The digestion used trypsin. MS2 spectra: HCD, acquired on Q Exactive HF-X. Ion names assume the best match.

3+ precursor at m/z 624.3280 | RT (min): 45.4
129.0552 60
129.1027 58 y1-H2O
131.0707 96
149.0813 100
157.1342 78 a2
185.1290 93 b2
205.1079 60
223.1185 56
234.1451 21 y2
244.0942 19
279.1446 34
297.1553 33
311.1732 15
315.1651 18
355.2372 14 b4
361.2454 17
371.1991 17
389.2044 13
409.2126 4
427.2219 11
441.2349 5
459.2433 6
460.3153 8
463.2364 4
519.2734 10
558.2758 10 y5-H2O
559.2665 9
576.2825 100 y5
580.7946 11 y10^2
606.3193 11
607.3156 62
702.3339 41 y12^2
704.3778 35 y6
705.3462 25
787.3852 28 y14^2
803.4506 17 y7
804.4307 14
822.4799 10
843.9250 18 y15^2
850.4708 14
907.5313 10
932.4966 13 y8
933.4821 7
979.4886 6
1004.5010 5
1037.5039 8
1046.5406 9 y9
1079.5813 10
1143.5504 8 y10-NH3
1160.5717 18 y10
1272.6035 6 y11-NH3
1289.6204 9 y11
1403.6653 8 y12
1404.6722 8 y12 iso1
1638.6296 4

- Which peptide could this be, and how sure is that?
  1. LALGINENNEVKPNMSK (very high)

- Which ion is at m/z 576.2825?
  That's y5 at m/z 576.2825, in other words the last 5 residues (PNMSK), charge 1+.

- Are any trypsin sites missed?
  None were missed.

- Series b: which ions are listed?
  b2 and b4.

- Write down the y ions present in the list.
  y2, y5, y6, y7, y8, y9, y10, y11, y12, y14 and y15.